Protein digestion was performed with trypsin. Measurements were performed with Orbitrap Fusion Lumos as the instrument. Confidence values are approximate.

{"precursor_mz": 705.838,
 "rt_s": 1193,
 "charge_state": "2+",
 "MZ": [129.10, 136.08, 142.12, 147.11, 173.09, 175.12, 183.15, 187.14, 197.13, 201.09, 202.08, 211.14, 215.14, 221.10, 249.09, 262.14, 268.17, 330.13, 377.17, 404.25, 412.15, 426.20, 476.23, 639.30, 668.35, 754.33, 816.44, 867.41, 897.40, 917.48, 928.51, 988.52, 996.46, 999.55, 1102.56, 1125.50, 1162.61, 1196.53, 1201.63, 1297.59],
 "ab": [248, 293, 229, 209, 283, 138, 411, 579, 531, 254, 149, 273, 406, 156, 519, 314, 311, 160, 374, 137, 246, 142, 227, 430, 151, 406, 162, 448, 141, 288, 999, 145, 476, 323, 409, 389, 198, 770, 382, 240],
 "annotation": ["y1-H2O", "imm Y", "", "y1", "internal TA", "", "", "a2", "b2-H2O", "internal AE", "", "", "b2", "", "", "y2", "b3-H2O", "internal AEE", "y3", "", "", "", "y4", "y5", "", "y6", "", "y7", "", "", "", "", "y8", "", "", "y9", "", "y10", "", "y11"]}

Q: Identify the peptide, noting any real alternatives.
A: LTAEELDYVDDK
Confidence: almost certain